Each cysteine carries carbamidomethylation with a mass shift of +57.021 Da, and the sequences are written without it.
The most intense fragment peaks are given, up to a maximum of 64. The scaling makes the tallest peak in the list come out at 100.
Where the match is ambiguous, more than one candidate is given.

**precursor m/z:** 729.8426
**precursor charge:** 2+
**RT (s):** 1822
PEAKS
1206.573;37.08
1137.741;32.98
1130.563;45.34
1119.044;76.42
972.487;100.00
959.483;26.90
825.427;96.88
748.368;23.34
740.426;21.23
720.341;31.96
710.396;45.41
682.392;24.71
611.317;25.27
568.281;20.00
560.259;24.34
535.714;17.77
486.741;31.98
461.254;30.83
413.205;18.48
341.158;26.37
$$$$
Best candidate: TRPQQVDFM[Oxidation]SAY
Probability: 99%
Monoisotopic mass: 1457.6609 Da | Precursor error: +6.7 ppm | Measured neutral mass: 1457.671 Da | Order not fixed by the main ion series: T1-Q5, A11-Y12
Ion assignments: 486.741: b8++, 560.259: b9++, 611.317: b5, 710.396: b6, 825.427: b7, 972.487: b8, 1206.573: b10

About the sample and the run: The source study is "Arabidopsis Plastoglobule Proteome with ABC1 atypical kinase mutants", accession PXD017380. The sample material stems from Arabidopsis thaliana. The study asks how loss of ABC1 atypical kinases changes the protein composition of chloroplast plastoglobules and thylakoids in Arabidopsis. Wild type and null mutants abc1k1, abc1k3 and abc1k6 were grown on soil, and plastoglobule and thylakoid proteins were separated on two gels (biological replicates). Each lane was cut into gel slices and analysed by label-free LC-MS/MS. Sample conditions: strain: Col-0; time: 2.5 weeks growth; medium: soil, 16 hour photoperiod. Digestion of the proteins employed trypsin. The peptides were measured on Q Exactive.